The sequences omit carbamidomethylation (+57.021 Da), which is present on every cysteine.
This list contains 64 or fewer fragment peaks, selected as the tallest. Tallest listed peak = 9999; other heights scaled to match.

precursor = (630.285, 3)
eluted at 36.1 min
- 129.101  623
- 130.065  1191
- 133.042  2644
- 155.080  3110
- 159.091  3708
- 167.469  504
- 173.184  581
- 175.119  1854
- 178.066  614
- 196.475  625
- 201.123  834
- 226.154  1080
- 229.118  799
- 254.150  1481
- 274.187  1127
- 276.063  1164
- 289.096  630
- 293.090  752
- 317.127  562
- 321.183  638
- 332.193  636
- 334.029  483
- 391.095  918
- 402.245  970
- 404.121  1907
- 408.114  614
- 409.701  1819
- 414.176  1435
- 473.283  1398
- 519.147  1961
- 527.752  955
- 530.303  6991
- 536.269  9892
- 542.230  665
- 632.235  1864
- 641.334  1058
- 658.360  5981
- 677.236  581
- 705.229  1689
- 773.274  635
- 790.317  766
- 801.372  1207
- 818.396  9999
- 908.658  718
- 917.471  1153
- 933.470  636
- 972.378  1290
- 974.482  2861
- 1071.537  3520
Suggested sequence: IDCDQWPGVCQGAQVR
Posterior probability: 0.99
Chemical formula: C78H121N25O26S2; Monoisotopic mass: 1887.8356 Da; Bond coverage: 12 of 15
Matched peaks: imm(C(cam)) (133.042), int PG (155.080), imm(W) (159.091), y1 (175.119), a2 (201.123), b2 (229.118), int PGV (254.150), y2 (274.187), int DC (276.063), int CQ (289.096), int GVC (317.127), y3 (402.245), int CDQ (404.121), y7 2+ (409.701), y4 (473.283), int DCDQ (519.147), y10-NH3 2+ (527.752), y5 (530.303), y10 2+ (536.269), b5 (632.235), y6-NH3 (641.334), y6 (658.360), y7-NH3 (801.372), y7 (818.396), y8 (917.471), b8 (972.378), y9 (974.482), y10 (1071.537)

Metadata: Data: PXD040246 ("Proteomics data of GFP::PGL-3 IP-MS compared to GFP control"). Source species: Caenorhabditis elegans. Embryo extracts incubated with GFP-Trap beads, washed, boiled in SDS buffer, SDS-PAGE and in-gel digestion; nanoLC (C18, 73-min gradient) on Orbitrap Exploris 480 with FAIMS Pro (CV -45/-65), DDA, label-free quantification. enzyme=trypsin. Instrument used: Orbitrap Exploris 480. Fragmentation used: HCD.